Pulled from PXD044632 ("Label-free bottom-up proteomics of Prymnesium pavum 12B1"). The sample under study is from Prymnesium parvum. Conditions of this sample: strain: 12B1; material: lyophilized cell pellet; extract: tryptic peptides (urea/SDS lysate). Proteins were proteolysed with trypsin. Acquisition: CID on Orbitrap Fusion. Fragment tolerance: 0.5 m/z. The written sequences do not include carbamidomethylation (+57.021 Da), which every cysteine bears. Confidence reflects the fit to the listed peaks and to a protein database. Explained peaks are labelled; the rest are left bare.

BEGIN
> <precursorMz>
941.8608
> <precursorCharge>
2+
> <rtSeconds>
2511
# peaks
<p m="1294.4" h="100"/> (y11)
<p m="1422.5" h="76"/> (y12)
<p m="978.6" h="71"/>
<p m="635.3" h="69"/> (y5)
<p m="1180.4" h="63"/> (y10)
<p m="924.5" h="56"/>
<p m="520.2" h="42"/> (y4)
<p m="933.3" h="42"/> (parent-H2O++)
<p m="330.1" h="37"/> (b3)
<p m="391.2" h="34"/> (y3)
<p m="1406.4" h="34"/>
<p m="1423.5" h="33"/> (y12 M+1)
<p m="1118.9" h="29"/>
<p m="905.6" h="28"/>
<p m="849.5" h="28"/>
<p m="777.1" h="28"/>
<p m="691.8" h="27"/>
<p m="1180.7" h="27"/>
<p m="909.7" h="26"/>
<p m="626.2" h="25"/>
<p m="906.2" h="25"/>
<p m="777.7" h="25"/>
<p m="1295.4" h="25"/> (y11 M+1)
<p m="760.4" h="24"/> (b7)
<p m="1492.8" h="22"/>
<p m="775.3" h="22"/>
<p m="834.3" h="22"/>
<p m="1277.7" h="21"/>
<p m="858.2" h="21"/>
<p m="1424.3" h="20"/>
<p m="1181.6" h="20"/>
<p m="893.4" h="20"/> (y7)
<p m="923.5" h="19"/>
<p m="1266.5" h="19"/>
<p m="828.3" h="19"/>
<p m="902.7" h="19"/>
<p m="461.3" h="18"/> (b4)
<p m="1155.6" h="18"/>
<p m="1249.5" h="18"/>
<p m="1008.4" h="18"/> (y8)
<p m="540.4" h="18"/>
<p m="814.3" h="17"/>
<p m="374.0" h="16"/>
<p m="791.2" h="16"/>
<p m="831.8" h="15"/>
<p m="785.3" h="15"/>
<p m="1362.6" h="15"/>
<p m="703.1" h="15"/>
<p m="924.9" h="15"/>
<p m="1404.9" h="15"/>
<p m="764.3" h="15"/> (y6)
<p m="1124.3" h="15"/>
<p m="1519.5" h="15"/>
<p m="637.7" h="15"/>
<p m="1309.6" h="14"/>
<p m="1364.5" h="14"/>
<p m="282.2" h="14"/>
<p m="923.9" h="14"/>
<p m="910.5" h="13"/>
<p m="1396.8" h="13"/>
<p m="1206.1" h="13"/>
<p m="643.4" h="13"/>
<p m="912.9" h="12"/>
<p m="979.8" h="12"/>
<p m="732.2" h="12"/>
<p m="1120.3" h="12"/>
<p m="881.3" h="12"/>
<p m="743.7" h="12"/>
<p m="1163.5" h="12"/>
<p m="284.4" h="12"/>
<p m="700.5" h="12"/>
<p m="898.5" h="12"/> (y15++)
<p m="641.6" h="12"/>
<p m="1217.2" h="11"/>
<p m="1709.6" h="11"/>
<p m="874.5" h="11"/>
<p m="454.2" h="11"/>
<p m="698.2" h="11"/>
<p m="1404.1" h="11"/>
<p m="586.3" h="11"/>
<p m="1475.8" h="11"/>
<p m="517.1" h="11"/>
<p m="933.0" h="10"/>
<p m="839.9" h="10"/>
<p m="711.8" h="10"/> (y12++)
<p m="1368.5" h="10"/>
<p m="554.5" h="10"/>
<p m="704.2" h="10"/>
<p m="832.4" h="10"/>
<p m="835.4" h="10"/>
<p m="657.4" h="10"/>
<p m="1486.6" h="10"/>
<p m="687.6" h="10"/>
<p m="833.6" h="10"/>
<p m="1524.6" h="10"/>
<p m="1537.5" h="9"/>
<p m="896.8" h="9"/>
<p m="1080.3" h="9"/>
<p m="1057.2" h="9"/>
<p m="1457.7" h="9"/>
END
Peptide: SELMQNGDDEEDESER [very high, 99%]
Mods: none | Formula: C71H111N21O37S | Error: -5.3 ppm | From protein: RRM domain-containing protein (AB1Y20_003733, A0AB34J7E3) | Taxon: Prymnesium parvum | Order not fixed by the main ion series: E2-L3, S14-R16